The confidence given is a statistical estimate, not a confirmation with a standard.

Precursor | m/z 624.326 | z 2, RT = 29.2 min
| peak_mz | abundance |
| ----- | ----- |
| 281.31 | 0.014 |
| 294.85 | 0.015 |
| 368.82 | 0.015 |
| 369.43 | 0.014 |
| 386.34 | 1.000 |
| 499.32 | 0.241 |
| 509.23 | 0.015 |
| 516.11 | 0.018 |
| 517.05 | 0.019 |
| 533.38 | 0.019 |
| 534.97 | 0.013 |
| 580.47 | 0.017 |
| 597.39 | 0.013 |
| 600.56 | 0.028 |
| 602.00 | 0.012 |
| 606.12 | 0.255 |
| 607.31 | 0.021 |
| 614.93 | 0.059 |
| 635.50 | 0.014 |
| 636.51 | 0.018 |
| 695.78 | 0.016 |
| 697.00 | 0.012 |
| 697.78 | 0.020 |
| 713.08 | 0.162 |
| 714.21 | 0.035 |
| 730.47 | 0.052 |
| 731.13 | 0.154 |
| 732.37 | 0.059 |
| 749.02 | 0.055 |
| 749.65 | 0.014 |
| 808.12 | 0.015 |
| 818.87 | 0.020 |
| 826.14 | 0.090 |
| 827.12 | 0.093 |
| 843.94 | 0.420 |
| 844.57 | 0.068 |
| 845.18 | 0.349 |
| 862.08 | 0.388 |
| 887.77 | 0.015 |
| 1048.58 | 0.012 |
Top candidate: ESFGNTLIPNR
Chance of being right: 99%
Mods: none
Molecular formula: C54H86N16O18
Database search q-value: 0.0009
Protein match: DNA-directed RNA polymerase subunit beta (rpoB, A0A2T5IJE2)
Residues: 156-166
Species: Trichococcus patagoniensis
Identified fragments: 843.94 [b8-H2O]; 862.08 [b8]; 499.32 [y4]; 713.08 [y6]; 731.13 [b7-H2O]; 827.12 [y7]; 614.93 [precursor-H2O^2]; 749.02 [b7]; 714.21 [y6 isotope]

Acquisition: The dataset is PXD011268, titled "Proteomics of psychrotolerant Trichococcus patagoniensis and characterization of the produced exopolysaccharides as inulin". Species sampled: Trichococcus patagoniensis. Experimental condition: strain: DSM 18806T; material: cells; treatment: growth at 30 °C; extract: French press lysate, in-gel tryptic digest; fraction: gel slice d. The protease used was trypsin. Note that the data were acquired on LTQ Orbitrap with CID fragmentation. MS2 resolution: low (0.5 m/z tolerance).